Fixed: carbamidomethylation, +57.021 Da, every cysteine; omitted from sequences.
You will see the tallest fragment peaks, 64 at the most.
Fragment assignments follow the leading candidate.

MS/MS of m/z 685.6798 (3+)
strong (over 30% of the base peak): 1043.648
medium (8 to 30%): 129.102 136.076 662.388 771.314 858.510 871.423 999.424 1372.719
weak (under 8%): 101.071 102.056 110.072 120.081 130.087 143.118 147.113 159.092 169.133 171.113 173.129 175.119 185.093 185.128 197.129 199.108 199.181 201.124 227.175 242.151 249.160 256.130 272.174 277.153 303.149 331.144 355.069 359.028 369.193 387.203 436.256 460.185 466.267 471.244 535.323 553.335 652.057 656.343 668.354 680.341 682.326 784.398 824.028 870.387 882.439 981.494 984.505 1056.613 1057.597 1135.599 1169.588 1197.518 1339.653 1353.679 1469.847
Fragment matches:
185.13  y1+ +R(+10.01)
466.27  y4+ +PSP
662.39  y6+ +PV
858.51  y8+ +PV
1056.61  y10+ +PT
984.51  y18++
771.31  b7+
870.39  b8+ +V
999.42  b9+ +E
1197.52  b11+ +PT
102.06  immonium E
Possible peptides: {"SR(+10.01)EDGTDVEPTPVPVPSPR(+10.01)": "highly likely"}
Matched intensity: 23%
Bond coverage: 8 of 18
Protein match: RAS protein activator like 3 (RASAL3, A0A8V0XAM2)
Position in protein: 850-868
Neutral mass: 2054.018 Da
Residues whose order the peaks leave open: R2-D7, P10-T11, P12-V13, P14-V15, P16-P18

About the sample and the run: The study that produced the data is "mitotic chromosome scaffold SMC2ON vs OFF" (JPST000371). Sample source (organism): Gallus gallus. Sample conditions: material: mitotic chromosome scaffold; silac mix: SMC2 on versus SMC2 off. Digestion was done with trypsin. The data come from LTQ Orbitrap Velos.